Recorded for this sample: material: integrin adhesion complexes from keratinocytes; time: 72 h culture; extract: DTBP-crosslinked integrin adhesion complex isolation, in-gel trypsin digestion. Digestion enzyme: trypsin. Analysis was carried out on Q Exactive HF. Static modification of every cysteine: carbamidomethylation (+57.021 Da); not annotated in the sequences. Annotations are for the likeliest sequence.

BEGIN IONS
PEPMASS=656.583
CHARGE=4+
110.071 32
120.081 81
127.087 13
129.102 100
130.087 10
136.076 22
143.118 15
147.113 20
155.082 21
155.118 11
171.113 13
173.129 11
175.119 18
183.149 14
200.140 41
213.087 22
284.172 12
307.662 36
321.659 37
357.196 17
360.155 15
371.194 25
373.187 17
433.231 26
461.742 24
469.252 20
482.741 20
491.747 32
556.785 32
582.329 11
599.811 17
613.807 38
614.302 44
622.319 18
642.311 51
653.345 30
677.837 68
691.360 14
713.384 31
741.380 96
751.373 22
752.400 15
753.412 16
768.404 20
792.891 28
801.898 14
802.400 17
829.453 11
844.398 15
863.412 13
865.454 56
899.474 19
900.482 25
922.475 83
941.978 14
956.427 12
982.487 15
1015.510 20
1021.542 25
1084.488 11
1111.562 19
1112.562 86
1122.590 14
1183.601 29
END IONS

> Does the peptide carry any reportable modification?
No modifications to list.

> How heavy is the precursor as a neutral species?
2622.303 Da, found by subtracting 1.00728 from the m/z and multiplying the difference by 4.

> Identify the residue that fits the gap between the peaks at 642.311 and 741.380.
Gap of 99.069 observed, consistent with residue mass 99.068 for valine (V).

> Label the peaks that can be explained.
147.113: y1+
284.172: y2+
469.252: y5+
768.404: y8+
865.454: y9+
433.231: y9++
922.475: y10+
461.742: y10++
1021.542: y11+
1122.590: y12+
941.978: y19++
642.311: b5+
321.659: b5++
741.380: b6+
371.194: b6++
982.487: b9+
491.747: b9++
613.807: b11++
677.837: b12++
751.373: b13++
801.898: b14++
129.102: y1-H2O+
130.087: y1-NH3+
482.741: b9-H2O++
792.891: b14-H2O++
713.384: a6+
127.087: internal-PG-CO
143.118: internal-LG-CO
155.082: internal-PG
171.113: internal-LG
373.187: internal-PFQ
110.071: imm H
120.081: imm F
136.076: imm Y
802.400: b14++ isotope

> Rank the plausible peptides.
YRGQHVPGSPFQFTVGPLGEGGAHK
P(correct): 0.99